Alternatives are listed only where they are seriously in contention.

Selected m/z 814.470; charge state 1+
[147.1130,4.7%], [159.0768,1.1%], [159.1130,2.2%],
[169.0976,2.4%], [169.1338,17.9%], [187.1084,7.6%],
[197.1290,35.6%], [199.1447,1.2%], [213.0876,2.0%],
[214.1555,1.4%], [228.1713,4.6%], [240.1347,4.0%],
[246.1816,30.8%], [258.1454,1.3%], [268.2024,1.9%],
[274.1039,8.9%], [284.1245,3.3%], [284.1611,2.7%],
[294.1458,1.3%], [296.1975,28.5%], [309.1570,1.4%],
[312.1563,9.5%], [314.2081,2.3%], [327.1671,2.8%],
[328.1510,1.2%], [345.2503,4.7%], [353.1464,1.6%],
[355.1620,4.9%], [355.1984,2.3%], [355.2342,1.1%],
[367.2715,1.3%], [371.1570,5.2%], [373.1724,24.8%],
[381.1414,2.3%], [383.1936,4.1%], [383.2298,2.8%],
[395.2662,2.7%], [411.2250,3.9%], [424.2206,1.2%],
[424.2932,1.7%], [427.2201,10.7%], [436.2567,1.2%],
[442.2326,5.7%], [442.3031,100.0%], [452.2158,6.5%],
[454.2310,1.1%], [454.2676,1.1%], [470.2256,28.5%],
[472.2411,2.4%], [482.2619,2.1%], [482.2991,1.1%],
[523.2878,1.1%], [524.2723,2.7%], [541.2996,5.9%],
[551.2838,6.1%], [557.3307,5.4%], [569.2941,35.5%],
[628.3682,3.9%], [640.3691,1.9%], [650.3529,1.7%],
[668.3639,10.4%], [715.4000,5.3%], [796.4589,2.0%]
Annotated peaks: 442.3031 y4; 197.1290 int(PV); 569.2941 b6; 246.1816 y2; 296.1975 int(PVV); 470.2256 b5; 373.1724 b4; 169.1338 int(PV-CO); 668.3639 b7; 312.1563 int(DPV); 274.1039 int(SAD); 187.1084 b2; 452.2158 b5-H2O; 551.2838 b6-H2O; 541.2996 a6; 442.2326 a5; 557.3307 y5; 715.4000 y7; 371.1570 int(SADP); 355.1620 b4-H2O; 345.2503 y3; 147.1130 y1; 228.1713 y2-H2O; 383.1936 int(ADPV); 628.3682 y6; 411.2250 int(DPVV); 284.1245 int(ADP); 159.1130 a2; 796.4589 parent-H2O; 213.0876 int(DP); 640.3691 a7; 424.2932 y4-H2O; 650.3529 b7-H2O; 258.1454 b3; 199.1447 int(VV); 159.0768 int(SA)
Top hit: VSADPVVK
Reliability: 0.99
Close rivals: none
Molecular formula: C36H63N9O12
Share of listed intensity explained: 88%
Bond coverage: 7 of 7
Protein's organism: Homo sapiens
Observed mass: 813.463 Da
Order not shown by the fragments: none

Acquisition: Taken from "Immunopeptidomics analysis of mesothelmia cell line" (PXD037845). Sample from Homo sapiens. These peptides were analyzed without prior protease digestion. The measurements were made on Orbitrap Fusion.